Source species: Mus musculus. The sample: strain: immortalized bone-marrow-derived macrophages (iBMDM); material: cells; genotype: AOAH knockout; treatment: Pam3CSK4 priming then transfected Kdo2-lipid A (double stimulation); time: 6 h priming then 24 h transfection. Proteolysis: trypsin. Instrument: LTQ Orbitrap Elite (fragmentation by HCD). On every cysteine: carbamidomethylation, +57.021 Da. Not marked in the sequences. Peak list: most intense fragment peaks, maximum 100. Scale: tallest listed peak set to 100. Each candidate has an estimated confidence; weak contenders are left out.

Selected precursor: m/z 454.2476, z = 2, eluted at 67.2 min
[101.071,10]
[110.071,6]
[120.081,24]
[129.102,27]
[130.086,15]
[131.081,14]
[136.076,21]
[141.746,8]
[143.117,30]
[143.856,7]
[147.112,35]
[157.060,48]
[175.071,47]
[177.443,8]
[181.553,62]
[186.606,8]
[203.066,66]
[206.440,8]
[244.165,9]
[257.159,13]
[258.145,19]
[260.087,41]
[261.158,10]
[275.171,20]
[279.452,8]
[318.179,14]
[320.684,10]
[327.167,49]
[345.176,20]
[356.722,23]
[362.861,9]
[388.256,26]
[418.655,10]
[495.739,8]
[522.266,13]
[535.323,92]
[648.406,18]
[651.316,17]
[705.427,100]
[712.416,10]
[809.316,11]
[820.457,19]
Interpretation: SDGLFLQK [near certain, 99%]
Chemical formula: C41H66N10O13; Mass error: -0.5 ppm; Backbone bonds with an ion: 7 of 7; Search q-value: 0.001; Protein: Isocitrate dehydrogenase [NAD] subunit alpha, mitochondrial (Idh3a, Q9D6R2); Protein positions: 207-214; Taxon: Mus musculus; Measured neutral mass: 906.481 Da; Stretches of unproven order: none
Fragment ions: [(101.071, "immonium Q"), (120.081, "immonium F"), (129.102, "y1-H2O+"), (130.086, "y1-NH3+"), (147.112, "y1+"), (175.071, "a2+"), (203.066, "b2+"), (257.159, "y2-H2O+"), (258.145, "y2-NH3+"), (260.087, "b3+"), (261.158, "internal LF"), (275.171, "y2+"), (318.179, "internal GLF"), (388.256, "y3+"), (535.323, "y4+"), (648.406, "y5+"), (705.427, "y6+"), (820.457, "y7+")]